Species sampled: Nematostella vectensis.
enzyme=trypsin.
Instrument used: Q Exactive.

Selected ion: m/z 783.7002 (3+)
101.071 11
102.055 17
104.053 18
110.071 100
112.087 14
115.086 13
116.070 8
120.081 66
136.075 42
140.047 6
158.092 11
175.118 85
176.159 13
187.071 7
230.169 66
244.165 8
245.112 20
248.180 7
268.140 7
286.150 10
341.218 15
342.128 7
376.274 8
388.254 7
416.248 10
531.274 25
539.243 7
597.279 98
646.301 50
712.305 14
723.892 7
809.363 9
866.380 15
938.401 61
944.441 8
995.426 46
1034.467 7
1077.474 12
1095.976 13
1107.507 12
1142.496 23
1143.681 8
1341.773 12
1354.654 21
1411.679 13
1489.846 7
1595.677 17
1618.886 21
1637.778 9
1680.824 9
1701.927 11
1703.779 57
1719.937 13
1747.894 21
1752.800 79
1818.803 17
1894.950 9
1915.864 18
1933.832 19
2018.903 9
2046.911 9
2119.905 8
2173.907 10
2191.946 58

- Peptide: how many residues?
  Peptide length = 16 residues.

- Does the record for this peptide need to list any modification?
  Yes. On the peptide: a TMT 6/10/11-plex tag on the N-terminus.

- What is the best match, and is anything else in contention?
    [TMT6plex]-WDDYGEFIRPEDYMQR (prob. 99%)

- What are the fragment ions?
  {"175.12": "y1", "597.28": "y4", "712.31": "y5", "938.40": "y7", "1354.65": "y10", "1703.78": "y13", "1818.80": "y14", "1933.83": "y15", "416.25": "b1", "531.27": "b2", "646.30": "b3", "809.36": "b4", "866.38": "b5", "995.43": "b6", "1142.50": "b7", "1411.68": "b9", "1637.78": "b11", "1752.80": "b12", "1915.86": "b13", "2046.91": "b14", "158.09": "y1-NH3", "286.15": "y2-NH3", "1077.47": "y8-NH3", "539.24": "y8-NH3^2+", "388.25": "a1", "2018.90": "a14", "187.07": "int GE", "342.13": "int PED", "101.07": "Q immonium", "102.06": "E immonium", "104.05": "M immonium", "112.09": "R-NH3 immonium", "120.08": "F immonium", "136.08": "Y immonium", "230.17": "whole tag"}

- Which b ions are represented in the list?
  b1, b2, b3, b4, b5, b6, b7, b9, b11, b12, b13 and b14.

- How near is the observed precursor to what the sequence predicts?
  Calc. m/z 783.6984, error +2.3 ppm.

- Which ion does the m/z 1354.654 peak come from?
  The annotation at m/z 1354.654 is y10, which stands for the last 10 residues (FIRPEDYMQR), charge 1+.